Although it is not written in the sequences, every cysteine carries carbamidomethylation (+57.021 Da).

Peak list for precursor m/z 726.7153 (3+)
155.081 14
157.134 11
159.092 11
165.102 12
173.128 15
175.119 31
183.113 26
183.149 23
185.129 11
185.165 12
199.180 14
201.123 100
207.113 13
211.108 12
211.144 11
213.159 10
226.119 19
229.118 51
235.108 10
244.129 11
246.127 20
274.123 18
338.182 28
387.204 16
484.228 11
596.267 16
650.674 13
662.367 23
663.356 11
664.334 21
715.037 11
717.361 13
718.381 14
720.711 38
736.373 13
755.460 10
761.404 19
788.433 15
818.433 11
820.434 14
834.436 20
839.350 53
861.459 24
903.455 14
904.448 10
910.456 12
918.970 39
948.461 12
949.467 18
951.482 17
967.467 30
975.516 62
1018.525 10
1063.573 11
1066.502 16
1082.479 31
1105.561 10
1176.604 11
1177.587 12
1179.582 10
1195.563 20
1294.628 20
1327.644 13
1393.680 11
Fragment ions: 175.119 is y1+, 338.182 is y2+, 596.267 is y4+, 839.350 is y6+, 484.228 is y7++, 1082.479 is y8+, 1195.563 is y9+, 1294.628 is y10+, 1393.680 is y11+, 761.404 is y12++, 861.459 is y14++, 918.970 is y15++, 975.516 is y16++, 650.674 is y16+++, 229.118 is b2+, 910.456 is y15-NH3++, 211.108 is b2-H2O+, 201.123 is a2+, 720.711 is precursor-H2O+++, 185.165 is internal-VL-CO, 213.159 is internal-VL, 244.129 is internal-DK
Candidates:
1. EVLDSLKVVIDKNEEEYR | very high
Mods: none; Chemical formula: C95H156N24O34; Theoretical neutral mass: 2177.1216 Da; Precursor mass error: +1.1 ppm; Matched intensity: 51%; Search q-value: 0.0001; Measured neutral mass: 2177.124 Da

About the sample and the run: Proteins were proteolysed with trypsin.